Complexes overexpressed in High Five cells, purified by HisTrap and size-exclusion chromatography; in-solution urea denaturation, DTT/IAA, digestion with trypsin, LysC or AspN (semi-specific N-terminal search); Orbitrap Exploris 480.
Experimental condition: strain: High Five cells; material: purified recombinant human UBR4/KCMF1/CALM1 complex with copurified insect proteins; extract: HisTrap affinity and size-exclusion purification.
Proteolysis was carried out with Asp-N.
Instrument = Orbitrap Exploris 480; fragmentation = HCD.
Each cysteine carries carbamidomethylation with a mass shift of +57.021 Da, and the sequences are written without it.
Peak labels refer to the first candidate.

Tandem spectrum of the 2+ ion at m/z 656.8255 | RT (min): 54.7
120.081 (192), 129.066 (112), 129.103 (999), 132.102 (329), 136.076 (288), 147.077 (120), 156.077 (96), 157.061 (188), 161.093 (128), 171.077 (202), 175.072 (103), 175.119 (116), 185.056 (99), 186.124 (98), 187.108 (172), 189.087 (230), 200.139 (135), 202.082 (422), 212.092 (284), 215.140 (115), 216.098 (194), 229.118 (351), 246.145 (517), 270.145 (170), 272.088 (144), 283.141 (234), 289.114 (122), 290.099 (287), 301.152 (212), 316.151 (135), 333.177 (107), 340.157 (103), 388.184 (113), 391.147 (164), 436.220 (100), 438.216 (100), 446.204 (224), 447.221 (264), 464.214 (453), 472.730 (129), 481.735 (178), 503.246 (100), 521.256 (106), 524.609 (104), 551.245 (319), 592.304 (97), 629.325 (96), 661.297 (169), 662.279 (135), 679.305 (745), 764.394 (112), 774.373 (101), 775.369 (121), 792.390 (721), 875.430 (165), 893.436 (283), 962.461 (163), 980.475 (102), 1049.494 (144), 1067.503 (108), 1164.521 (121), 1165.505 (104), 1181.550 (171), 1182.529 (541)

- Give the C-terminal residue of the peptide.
  Leucine or isoleucine, i.e. L/I.

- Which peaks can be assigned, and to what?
    132.102 y1 +L
  246.145 y2 +N
  333.177 y3 +S
  521.256 y5 +TS
  301.152 b3 +DGK
  464.214 b4 +Y
  551.245 b5 +S
  679.305 b6 +Q
  340.157 b6²⁺
  792.390 b7 +L
  893.436 b8 +T
  447.221 b8²⁺
  980.475 b9 +S
  1067.503 b10 +S
  1181.550 b11 +N
  229.118 y2-NH3
  316.151 y3-NH3
  503.246 y5-H2O
  283.141 b3-H2O
  446.204 b4-H2O
  661.297 b6-H2O
  662.279 b6-NH3
  774.373 b7-H2O
  775.369 b7-NH3
  388.184 b7-NH3²⁺
  875.430 b8-H2O
  438.216 b8-H2O²⁺
  962.461 b9-H2O
  481.735 b9-H2O²⁺
  1049.494 b10-H2O
  1164.521 b11-NH3
  436.220 a4
  764.394 a7
  147.077 internal-SS-CO
  157.061 internal-SS-H2O
  161.093 internal-TS-CO
  171.077 internal-TS-H2O
  175.072 internal-SS
  186.124 internal-GK
  189.087 internal-TS
  202.082 internal-SN
  215.140 internal-LT
  216.098 internal-SQ
  289.114 internal-SSN
  136.076 imm. Y

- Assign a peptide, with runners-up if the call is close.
    DGKYSQLTSSNL, 0.99